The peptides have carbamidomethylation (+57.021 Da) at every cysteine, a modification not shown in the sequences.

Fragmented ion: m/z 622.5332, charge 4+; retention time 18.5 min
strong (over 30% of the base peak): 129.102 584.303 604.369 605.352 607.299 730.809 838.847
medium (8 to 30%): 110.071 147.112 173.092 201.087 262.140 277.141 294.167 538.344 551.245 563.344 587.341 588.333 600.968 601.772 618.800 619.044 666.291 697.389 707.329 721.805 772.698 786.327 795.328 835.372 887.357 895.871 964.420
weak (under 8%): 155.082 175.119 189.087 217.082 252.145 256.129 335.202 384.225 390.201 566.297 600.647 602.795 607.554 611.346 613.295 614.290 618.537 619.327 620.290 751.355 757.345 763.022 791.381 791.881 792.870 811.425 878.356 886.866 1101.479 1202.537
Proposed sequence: AEKPSALNSEEETHEQSTEQDK (near certain)
Modified residues: none; Backbone bonds with an ion: 16 of 21; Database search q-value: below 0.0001; Source protein: SPARC-like protein 1 (Sparcl1, P70663); Position in protein: 62-83; Organism: Mus musculus; Observed mass: 2486.104 Da; Order not fixed by the main ion series: A1-E2, K3-A6, T18-E19
Interpreted peaks: 110.071 immonium H; 129.102 y_1-H2O; 147.112 y_1; 173.092 a_2; 201.087 b_2; 256.129 internal-PSA; 262.140 y_2; 384.225 internal-KPSA; 390.201 y_3; 551.245 y_9 2+; 566.297 b_6-H2O; 584.303 b_6; 601.772 y_10 2+; 620.290 y_5; 666.291 y_11 2+; 697.389 b_7; 707.329 y_6; 721.805 y_12-H2O 2+; 730.809 y_12 2+; 763.022 y_20 3+; 786.327 y_13-H2O 2+; 795.328 y_13 2+; 811.425 b_8; 835.372 y_7; 838.847 y_14 2+; 886.866 y_15-H2O 2+; 887.357 y_15-NH3 2+; 895.871 y_15 2+; 964.420 y_8; 1101.479 y_9; 1202.537 y_10

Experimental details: The study's record names Homo sapiens and Mus musculus. Sample details: strain: C57BL/6; material: cerebellum; genotype: wild type; extract: whole tissue lysate (8 M urea); method: Orbitrap Exploris 480. The protease here was trypsin. Acquired with HCD fragmentation.